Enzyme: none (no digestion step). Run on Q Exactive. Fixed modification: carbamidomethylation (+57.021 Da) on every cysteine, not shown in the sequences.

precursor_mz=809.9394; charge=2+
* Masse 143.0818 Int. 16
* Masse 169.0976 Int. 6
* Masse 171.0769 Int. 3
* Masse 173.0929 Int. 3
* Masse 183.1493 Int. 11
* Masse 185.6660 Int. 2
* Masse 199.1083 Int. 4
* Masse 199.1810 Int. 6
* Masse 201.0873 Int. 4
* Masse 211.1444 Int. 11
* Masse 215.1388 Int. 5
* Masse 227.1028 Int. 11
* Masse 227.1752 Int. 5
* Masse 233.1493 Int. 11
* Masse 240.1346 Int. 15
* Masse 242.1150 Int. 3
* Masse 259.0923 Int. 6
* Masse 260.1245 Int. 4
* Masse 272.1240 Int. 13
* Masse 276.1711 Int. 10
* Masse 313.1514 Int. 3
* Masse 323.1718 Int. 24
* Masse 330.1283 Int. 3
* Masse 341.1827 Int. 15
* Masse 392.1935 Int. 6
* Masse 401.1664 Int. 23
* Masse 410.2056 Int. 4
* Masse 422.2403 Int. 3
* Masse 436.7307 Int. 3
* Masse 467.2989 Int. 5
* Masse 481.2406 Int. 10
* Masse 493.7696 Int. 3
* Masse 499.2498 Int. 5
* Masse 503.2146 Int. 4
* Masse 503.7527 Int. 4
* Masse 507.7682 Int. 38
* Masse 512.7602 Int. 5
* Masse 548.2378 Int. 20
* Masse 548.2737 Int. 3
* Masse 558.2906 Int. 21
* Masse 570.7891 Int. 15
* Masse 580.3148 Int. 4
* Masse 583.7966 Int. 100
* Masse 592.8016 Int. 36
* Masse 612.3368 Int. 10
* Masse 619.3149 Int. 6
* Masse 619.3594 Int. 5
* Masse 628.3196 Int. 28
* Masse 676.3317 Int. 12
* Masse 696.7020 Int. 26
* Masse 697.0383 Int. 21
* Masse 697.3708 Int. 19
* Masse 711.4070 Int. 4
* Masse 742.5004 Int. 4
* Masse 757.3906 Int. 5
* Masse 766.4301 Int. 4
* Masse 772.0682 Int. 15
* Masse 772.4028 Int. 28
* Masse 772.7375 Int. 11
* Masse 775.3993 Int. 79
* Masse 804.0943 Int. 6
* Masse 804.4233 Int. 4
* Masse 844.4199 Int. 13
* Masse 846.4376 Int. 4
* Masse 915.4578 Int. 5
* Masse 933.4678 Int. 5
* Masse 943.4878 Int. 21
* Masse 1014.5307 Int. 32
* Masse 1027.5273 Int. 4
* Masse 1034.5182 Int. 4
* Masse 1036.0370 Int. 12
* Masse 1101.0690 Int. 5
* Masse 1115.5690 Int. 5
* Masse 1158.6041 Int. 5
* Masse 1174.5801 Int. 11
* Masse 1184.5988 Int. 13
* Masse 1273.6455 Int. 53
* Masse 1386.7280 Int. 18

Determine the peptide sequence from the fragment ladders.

Charge 2+ and m/z 809.9394 put the neutral mass of the precursor at 1617.864 Da.

b ladder, starting at 1.007 for a proton, read from the N-terminus:
b2 143.0818: +142.0745 = perhaps A + A
b3 272.1240: +129.0422 = E
b4 401.1664: +129.0424 = E
b5 548.2378: +147.0714 = F
b6 676.3317: +128.0939 = K
b7 775.3993: +99.0676 = V
b9 943.4878: +168.0885 = possibly A + P (order not shown)
b10 1014.5307: +71.0429 = A
b11 1115.5690: +101.0383 = T
b13 1273.6455: +158.0765 = possibly A + S, or G + T (order not shown)
b14 1386.7280: +113.0825 = L/I
Step from the last b ion to MH+ less water: 214.13 = possibly L/I + T (order not shown)

That gives <gap 142.0745>EEFKV<gap 168.0885>AT<gap 158.0765>L<gap 214.13>; these steps do not settle the rest. I and L are not distinguished.

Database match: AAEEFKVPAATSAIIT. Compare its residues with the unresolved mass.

142.0745 = AA (calculated 142.074)
168.0885 = PA (calculated 168.090)
158.0765 = SA (calculated 158.069)
214.13 = IT (calculated 214.132)
Calculated mass 1617.861 Da; observed 1617.864 Da.

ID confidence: near certain
Matched peaks: 143.08 b2, 169.10 internal PA, 173.09 internal AT, 199.18 internal II-CO, 201.09 internal AE, 215.14 y2-H2O, 227.18 internal II, 233.15 y2, 240.13 internal PAA, 242.12 internal ATS-H2O, 259.09 internal EE, 260.12 internal ATS, 272.12 b3, 276.17 internal FK, 330.13 internal AEE, 341.18 internal PAAT, 401.17 b4, 436.73 b8 2+, 499.25 b10-NH3 2+, 507.77 b10 2+, 548.24 b5, 558.29 b11 2+, 592.80 b12-H2O 2+, 628.32 b13-H2O 2+, 676.33 b6, 757.39 b7-H2O, 775.40 b7, 943.49 b9, 1014.53 b10, 1115.57 b11, 1184.60 b12-H2O, 1273.65 b13, 1386.73 b14